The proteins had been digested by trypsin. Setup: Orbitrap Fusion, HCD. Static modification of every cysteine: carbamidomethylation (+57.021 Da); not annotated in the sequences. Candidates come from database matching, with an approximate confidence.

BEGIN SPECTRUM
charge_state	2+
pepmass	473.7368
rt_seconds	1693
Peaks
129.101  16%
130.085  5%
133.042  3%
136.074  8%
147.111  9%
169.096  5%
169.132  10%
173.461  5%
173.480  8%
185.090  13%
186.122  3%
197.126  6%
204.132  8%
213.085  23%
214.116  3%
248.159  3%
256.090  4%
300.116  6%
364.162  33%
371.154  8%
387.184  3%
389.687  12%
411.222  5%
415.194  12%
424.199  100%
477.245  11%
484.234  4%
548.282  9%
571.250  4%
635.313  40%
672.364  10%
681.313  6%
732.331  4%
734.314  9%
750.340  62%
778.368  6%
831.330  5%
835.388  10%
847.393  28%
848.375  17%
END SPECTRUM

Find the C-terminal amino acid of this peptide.
Lysine, symbol K.

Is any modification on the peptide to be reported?
No modifications to list.

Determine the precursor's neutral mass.
Evaluating 2 × (m/z − 1.00728) gives 945.459 Da.

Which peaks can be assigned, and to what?
y1-H2O 129.101
y1-NH3 130.085
imm. C(cam) 133.042
y1 147.111
a2 169.132
PD-CO internal 185.090
y2-H2O 186.122
b2 197.126
y2 204.132
PD internal 213.085
PDS internal 300.116
y3 364.162
PDSA internal 371.154
DSAI internal 387.184
y8-H2O^2 415.194
y8^2 424.199
y4 477.245
PDSAI internal 484.234
y5 548.282
y6 635.313
y7-H2O 732.331
y7 750.340
y8 847.393

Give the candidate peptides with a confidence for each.
#1 VPDSAICGK, probability 99%

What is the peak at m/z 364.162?
What appears at m/z 364.162 is y3, namely the last 3 residues (CGK), charge 1+.

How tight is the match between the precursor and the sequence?
Theoretical m/z = 473.7368, thus error = +0.1 ppm.

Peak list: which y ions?
y1, y2, y3, y4, y5, y6, y7 and y8.

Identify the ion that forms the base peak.
That peak, m/z 424.199, is y8^2: the last 8 residues (PDSAICGK), charge 2+.